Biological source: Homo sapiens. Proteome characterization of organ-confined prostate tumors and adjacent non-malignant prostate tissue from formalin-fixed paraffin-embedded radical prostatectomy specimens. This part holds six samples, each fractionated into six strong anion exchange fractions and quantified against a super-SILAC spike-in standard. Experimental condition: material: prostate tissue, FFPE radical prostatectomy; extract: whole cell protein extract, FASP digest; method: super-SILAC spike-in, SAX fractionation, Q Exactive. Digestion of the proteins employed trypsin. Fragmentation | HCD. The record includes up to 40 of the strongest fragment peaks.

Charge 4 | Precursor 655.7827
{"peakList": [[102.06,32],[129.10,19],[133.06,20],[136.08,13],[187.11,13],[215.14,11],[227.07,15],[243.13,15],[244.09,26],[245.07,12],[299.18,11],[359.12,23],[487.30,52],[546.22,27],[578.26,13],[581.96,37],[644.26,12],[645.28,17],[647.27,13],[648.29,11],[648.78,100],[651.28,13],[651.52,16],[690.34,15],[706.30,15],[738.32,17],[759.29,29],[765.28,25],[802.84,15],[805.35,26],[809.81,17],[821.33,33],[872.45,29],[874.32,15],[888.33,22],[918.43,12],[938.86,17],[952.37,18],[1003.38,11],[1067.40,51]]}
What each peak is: 102.06 [immonium E], 244.09 [GAD internal], 299.18 [y5-H2O 2+], 487.30 [y4], 578.26 [y14 3+], 644.26 [b6], 645.28 [y11 2+], 651.28 [precursor-H2O 4+], 651.52 [precursor-NH3 4+], 738.32 [y12 2+], 759.29 [b7], 802.84 [y13 2+], 809.81 [b14 2+], 874.32 [b15 2+], 888.33 [b8], 938.86 [b16 2+], 1003.38 [b17 2+], 1067.40 [b18 2+]
Rank 1: RGADEDDEKEWGDDEEEQPSKR (secure)
Modifications: none
Chemical formula: C105H158N32O47
Monoisotopic mass: 2619.0957 Da
Matched intensity: 44%
Protein match: Spliceosome associated factor 3, U4/U6 recycling protein (SART3, Q15020)
Position in protein: 623-644
Observed mass: 2619.102 Da
Stretches of unproven order: R1-D6, G12-D14, P19-R22